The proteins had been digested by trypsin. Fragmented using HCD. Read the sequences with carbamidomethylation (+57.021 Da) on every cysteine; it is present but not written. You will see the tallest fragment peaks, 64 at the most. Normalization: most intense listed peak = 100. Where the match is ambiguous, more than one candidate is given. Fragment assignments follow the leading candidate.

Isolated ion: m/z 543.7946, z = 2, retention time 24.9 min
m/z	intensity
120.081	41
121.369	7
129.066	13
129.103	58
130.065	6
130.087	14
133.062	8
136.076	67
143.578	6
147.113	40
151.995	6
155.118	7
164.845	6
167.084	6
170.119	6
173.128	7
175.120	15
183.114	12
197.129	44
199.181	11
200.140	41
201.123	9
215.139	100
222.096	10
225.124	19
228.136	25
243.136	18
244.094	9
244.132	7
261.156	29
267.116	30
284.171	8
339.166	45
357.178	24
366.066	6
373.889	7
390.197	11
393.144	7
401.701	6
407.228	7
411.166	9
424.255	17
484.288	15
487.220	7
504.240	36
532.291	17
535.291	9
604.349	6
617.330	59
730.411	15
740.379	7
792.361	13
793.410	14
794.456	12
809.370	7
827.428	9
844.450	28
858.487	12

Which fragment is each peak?
147.113 = y1 +K; 261.156 = y2 +N; 390.197 = y3 +E; 504.240 = y4 +N; 617.330 = y5 +L; 730.411 = y6 +I; 844.450 = y7 +N; 243.136 = b2 +EI; 357.178 = b3 +N; 129.103 = y1-H2O; 130.087 = y1-NH3; 244.132 = y2-NH3; 487.220 = y4-NH3; 827.428 = y7-NH3; 225.124 = b2-H2O; 339.166 = b3-H2O; 215.139 = a2; 200.140 = IN-CO internal; 228.136 = IN internal; 244.094 = NE internal

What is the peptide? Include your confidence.
EINILNENK
Assignment confidence: high, 99%

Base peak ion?
The peak at m/z 215.139 is the ion a2, which here means the first 2 residues (EI), charge 1+, minus CO.

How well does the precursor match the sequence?
Error +2.7 ppm vs. calculated m/z 543.7931.